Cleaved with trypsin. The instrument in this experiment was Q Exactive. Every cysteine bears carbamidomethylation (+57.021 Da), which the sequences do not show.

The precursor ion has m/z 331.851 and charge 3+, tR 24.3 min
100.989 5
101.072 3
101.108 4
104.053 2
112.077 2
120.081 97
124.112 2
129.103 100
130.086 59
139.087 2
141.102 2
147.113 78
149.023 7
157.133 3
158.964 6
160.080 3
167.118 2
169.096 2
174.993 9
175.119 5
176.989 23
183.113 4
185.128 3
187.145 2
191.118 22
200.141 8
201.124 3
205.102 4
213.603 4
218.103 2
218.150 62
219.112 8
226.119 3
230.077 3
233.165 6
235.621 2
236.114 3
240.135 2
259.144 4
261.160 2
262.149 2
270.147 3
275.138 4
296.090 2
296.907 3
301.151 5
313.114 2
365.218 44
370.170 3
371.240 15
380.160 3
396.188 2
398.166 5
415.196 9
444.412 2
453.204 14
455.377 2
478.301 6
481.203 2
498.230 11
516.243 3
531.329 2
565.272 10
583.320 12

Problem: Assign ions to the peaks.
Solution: [(101.11, "imm(K)"), (120.08, "imm(F)"), (129.10, "y1-H2O"), (130.09, "y1-NH3"), (147.11, "y1"), (169.10, "b2-NH3"), (183.11, "y3++"), (191.12, "internal FA-CO"), (200.14, "y2-H2O"), (201.12, "y2-NH3"), (218.15, "y2"), (219.11, "internal FA"), (230.08, "internal DN"), (233.17, "internal LF-CO"), (261.16, "internal LF"), (270.15, "y7+++"), (301.15, "b3"), (365.22, "y3"), (398.17, "b4-NH3"), (415.20, "b4"), (478.30, "y4"), (498.23, "b5-H2O"), (516.24, "b5")]

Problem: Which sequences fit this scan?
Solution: GKDNTLFAK, 99%